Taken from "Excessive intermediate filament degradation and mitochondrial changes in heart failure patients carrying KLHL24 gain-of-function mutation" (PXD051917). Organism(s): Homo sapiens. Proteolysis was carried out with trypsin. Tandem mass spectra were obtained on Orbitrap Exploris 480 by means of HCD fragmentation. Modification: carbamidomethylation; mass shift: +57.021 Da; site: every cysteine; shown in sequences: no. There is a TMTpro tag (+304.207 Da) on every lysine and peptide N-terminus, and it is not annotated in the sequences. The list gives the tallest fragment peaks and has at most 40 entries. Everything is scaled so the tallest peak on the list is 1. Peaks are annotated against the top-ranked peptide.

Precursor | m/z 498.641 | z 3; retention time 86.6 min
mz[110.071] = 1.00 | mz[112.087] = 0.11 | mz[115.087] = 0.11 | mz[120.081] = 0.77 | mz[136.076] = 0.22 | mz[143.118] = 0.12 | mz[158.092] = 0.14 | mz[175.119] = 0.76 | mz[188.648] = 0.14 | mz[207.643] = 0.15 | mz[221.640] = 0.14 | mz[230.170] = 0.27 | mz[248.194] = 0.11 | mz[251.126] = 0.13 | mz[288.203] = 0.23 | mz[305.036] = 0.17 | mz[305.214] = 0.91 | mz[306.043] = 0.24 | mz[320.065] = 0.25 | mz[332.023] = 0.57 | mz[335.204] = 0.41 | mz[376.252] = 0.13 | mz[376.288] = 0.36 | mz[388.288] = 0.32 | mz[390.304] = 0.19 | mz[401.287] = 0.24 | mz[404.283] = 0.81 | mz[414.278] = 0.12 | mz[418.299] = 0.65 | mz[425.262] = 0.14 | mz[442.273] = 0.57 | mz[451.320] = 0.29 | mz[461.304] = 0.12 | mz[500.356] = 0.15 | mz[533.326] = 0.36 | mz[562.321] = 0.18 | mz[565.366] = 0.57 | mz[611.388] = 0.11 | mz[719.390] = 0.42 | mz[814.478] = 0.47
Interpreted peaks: 451.320 is y1+ | 565.366 is y2+ | 442.273 is b1+ | 221.640 is b1++ | 335.204 is b3++ | 414.278 is a1+ | 110.071 is imm. H | 120.081 is imm. F | 305.214 is cleaved tag
Proposed peptide: HINIFNK
Reliability: fairly high, 90%
Modifications: only the fixed ones | Matched intensity: 36% | Bond coverage: 4 of 6 | Protein match: Sentrin-specific protease 7 (SENP7, Q9BQF6) | Neutral mass: 1492.901 Da | Order not shown by the fragments: I2-N3, I4-F5